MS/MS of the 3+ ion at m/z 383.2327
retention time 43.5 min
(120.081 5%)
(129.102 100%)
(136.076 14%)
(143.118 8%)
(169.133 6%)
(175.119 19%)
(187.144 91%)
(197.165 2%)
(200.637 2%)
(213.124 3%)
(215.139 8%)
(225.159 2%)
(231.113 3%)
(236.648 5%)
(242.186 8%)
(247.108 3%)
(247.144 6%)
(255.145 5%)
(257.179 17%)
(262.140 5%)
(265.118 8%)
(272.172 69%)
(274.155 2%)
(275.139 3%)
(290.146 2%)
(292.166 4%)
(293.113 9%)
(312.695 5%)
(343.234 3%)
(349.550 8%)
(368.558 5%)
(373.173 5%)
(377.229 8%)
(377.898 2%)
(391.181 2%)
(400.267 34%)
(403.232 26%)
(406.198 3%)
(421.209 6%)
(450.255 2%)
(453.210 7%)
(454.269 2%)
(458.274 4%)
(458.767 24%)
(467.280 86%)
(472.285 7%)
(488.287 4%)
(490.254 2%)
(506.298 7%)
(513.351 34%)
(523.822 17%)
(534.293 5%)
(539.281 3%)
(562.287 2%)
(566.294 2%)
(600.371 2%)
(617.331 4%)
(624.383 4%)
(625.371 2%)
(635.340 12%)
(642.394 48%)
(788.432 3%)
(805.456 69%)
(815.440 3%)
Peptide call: TLKYEIKPR
How sure: 99%
Modified residues: none; Calculated monoisotopic mass: 1146.6761 Da; Precursor mass error: +0.2 ppm; Share of listed intensity explained: 77%; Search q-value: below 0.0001; Protein match: UDP-glucose 4-epimerase (galE, A0ABV1DDZ0); Order not fixed by the main ion series: none
Explained peaks: y1 +R = 175.119 | y2 +P = 272.172 | y3 +K = 400.267 | y3(2+) = 200.637 | y4 +I = 513.351 | y4(2+) = 257.179 | y5 +E = 642.394 | y6 +Y = 805.456 | y6(2+) = 403.232 | y7(2+) +K = 467.280 | y8(2+) +L = 523.822 | y8(3+) = 349.550 | b2 +TL = 215.139 | b3 +K = 343.234 | b4 +Y = 506.298 | b5 +E = 635.340 | y2-NH3 = 255.145 | y5-H2O = 624.383 | y5-NH3 = 625.371 | y5-H2O(2+) = 312.695 | y6-NH3 = 788.432 | y7-H2O(2+) = 458.274 | y7-NH3(2+) = 458.767 | b4-H2O = 488.287 | b5-H2O = 617.331 | a2 = 187.144 | prec-H2O(3+) = 377.229 | internal-LK = 242.186 | internal-YE-CO = 265.118 | internal-KY = 292.166 | internal-YE = 293.113 | internal-YEI = 406.198 | internal-KYE = 421.209 | internal-LKYE = 534.293 | imm. Y = 136.076

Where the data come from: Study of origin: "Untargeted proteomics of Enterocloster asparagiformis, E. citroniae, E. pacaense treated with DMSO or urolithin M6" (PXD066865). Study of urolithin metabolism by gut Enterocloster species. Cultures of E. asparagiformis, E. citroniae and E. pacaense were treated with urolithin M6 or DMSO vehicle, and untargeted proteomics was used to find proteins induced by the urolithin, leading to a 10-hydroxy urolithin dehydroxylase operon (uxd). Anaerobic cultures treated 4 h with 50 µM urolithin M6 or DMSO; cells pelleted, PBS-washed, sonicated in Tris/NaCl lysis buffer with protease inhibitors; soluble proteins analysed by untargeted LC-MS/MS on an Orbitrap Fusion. Experimental condition: material: cell lysate; treatment: vehicle (DMSO); time: 4 h. Protease: trypsin. Measured on Orbitrap Fusion.